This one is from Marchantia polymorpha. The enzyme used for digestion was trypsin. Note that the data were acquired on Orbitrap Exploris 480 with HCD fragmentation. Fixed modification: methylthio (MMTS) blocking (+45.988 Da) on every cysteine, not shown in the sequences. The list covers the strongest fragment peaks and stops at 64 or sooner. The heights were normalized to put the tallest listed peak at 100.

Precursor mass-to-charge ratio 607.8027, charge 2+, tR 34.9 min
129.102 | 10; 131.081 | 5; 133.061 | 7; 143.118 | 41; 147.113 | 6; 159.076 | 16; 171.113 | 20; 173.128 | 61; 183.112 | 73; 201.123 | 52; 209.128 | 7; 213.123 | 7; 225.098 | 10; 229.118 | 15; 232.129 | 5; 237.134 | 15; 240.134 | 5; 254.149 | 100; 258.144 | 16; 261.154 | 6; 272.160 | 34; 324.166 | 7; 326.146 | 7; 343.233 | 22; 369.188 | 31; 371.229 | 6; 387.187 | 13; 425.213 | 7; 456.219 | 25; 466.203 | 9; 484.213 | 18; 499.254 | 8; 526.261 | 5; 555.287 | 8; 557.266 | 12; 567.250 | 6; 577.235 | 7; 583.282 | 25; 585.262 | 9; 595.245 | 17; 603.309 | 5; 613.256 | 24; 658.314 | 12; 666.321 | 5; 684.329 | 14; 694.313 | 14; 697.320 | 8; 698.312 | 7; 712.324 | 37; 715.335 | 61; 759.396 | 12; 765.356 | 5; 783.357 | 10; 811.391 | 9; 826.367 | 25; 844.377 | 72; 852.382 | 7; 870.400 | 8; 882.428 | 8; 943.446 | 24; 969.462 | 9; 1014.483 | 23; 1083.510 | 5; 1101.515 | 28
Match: ISAVEGTTSHVN
Assignment confidence: near certain
Alternative assignments: -
Mods: none
Molecular formula: C50H83N15O20
Theoretical neutral mass: 1213.5939 Da
Error: -2.5 ppm
Backbone bonds with an ion: 11 of 11
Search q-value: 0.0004
Protein match: acetyl-CoA carboxytransferase (AXG93_223s1210, A0A176W7B8)
Position in protein: 568-579
Precursor neutral mass: 1213.591 Da
Termini: one end was not made by the enzyme
Order not shown by the fragments: none
Identified fragments: 131.081: int SA-CO, 133.061: y1, 143.118: int AV-CO, 159.076: int SA, 171.113: int AV, 173.128: a2, 183.112: b2-H2O, 201.123: b2, 225.098: int SH, 229.118: int VE, 232.129: y2, 237.134: int HV, 240.134: int SAV-H2O, 254.149: b3-H2O, 258.144: int SAV, 272.160: b3, 324.166: int SHV, 326.146: int TSH, 343.233: a4, 369.188: y3, 371.229: b4, 387.187: int SAVE, 425.213: int TSHV, 456.219: y4, 557.266: y5, 658.314: y6, 697.320: y7-H2O, 698.312: y7-NH3, 715.335: y7, 826.367: y8-H2O, 844.377: y8, 943.446: y9, 1014.483: y10, 1083.510: y11-H2O, 1101.515: y11